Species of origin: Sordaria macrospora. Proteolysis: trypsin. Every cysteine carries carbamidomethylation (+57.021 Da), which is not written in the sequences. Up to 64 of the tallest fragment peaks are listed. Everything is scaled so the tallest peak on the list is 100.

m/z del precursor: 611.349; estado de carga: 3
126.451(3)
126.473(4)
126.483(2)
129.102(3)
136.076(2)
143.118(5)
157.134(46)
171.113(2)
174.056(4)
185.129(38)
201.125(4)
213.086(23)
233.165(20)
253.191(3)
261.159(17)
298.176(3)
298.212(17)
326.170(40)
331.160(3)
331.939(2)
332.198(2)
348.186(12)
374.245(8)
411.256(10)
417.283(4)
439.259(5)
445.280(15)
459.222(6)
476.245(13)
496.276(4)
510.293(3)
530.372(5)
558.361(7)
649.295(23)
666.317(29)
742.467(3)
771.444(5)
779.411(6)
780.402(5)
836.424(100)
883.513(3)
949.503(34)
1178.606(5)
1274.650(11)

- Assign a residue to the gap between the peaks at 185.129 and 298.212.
  Taking the difference yields 113.083, in agreement with leucine or isoleucine (L/I), residue mass 113.084.

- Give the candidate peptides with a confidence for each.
  ALLFLPDIIGIW[Trp->Kynurenin]QNSK
Reliability: strong, 90%
Close rivals: none in contention

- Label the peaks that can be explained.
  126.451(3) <?>
126.473(4) <?>
126.483(2) <?>
129.102(3) <y1-H2O>
136.076(2) <?>
143.118(5) <IG-CO internal>
157.134(46) <a2>
171.113(2) <IG internal>
174.056(4) <?>
185.129(38) <b2>
201.125(4) <?>
213.086(23) <PD internal>
233.165(20) <LF-CO internal>
253.191(3) <?>
261.159(17) <LF internal>
298.176(3) <?>
298.212(17) <b3>
326.170(40) <LPD internal>
331.160(3) <y3-NH3>
331.939(2) <?>
332.198(2) <?>
348.186(12) <y3>
374.245(8) <LLF internal>
411.256(10) <?>
417.283(4) <a4>
439.259(5) <?>
445.280(15) <b4>
459.222(6) <y4-NH3>
476.245(13) <y4>
496.276(4) <PDIIG internal>
510.293(3) <?>
530.372(5) <a5>
558.361(7) <b5>
649.295(23) <y5-NH3>
666.317(29) <y5>
742.467(3) <?>
771.444(5) <?>
779.411(6) <y6>
780.402(5) <?>
836.424(100) <y7>
883.513(3) <b8>
949.503(34) <y8>
1178.606(5) <?>
1274.650(11) <y11>

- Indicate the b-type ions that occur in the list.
  b2, b3, b4, b5 and b8.

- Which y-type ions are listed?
  y3, y4, y5, y6, y7, y8 and y11.

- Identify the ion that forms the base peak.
  m/z 836.424 = y7; the last 7 residues (GIWQNSK), charge 1+.

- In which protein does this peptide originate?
  Dienelactone hydrolase domain-containing protein (SMACR_09624, A0A8S8ZB47), residues 47 to 62.